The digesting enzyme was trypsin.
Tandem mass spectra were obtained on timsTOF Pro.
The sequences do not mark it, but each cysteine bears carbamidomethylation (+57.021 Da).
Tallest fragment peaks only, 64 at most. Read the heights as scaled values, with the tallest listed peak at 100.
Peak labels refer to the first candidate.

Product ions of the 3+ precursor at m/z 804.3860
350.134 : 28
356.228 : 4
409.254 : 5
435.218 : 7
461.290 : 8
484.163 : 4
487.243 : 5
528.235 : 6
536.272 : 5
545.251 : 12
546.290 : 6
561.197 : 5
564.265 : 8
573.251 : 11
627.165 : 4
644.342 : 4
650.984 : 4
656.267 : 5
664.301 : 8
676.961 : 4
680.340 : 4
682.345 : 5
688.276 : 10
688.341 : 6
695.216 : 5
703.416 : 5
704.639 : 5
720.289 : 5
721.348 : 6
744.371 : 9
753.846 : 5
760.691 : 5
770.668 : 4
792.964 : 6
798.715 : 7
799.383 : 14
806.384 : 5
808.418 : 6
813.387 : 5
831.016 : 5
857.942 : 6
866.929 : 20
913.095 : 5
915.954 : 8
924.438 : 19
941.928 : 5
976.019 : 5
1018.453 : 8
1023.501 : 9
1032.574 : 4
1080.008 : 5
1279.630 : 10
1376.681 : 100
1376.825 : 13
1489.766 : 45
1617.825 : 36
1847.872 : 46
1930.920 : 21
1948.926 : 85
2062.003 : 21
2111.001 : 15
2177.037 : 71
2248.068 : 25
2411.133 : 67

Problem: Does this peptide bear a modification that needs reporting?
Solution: No, none.

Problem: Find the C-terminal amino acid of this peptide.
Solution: Arginine [R].

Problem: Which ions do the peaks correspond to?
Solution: {"350.134": "b3+", "536.272": "a5+", "561.197": "PSCES internal", "564.265": "b5+", "798.715": "p-NH3+++", "866.929": "y15++", "924.438": "y16++", "1032.574": "y9+", "1080.008": "y19-H2O++", "1279.630": "y11+", "1376.681": "y12+", "1489.766": "y13+", "1617.825": "y14+", "1847.872": "y16+", "1930.920": "y17-H2O+", "1948.926": "y17+", "2062.003": "y18+", "2177.037": "y19+", "2248.068": "y20+", "2411.133": "p+"}

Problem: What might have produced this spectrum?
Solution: YADLTDDQLPSCESLKDTIAR
Certainty: confident, 99%